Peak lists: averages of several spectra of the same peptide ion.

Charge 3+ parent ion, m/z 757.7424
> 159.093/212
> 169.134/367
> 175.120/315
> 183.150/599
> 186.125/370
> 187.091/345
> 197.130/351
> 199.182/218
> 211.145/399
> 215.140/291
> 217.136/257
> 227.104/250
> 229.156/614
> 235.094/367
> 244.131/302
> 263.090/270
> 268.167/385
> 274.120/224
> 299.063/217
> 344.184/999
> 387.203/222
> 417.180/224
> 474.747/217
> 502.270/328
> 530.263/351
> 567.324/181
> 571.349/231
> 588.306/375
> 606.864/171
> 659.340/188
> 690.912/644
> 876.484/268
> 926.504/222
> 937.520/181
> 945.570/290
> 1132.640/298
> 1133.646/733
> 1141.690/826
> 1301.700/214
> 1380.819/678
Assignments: 945.570 [y8]; 1141.690 [y10]; 571.349 [y10^2]; 606.864 [y11^2]; 1380.819 [y13]; 690.912 [y13^2]; 263.090 [b2]; 235.094 [a2]; 268.167 [int(APV)]; 387.203 [int(SWL)]; 159.093 [imm. W]
Sequence: MMESWLIPAAPVTVVEEIKK
P(correct): 90%
Formula: C104H171N23O29S2
Calculated monoisotopic mass: 2270.2054 Da
Cleavages seen: 5 of 19
Residues the ladder does not order: E3-I7, P8-A9, P11-V12, T13-K20

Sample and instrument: Taxon: Escherichia coli. Frag. method: HCD.